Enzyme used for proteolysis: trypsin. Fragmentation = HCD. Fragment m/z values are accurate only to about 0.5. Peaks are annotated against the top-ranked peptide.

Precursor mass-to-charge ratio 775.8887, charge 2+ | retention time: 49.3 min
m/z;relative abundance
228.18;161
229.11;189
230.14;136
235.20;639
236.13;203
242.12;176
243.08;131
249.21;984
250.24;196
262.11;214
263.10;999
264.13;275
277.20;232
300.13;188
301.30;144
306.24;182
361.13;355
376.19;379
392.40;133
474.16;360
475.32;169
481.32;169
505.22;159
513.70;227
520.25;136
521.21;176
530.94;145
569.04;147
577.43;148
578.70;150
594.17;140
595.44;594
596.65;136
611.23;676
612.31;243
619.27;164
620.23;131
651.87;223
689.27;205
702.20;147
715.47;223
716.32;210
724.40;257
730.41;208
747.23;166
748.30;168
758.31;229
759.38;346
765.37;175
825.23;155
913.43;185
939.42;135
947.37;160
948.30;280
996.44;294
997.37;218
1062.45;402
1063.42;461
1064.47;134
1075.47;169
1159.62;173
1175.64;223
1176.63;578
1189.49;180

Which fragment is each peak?
- 235.20: a2+
- 262.11: y2+
- 263.10: b2+
- 376.19: b3+
- 474.16: y8++
- 520.25: y4+
- 619.27: y5+
- 747.23: y6+
- 947.37: y8+
- 1062.45: y9+
- 1175.64: y10+

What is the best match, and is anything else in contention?
DFIIDSLQVEESR 0.99

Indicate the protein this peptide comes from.
Indole-3-glycerol phosphate synthase (trpC, A3F3E8), residues 108 to 120.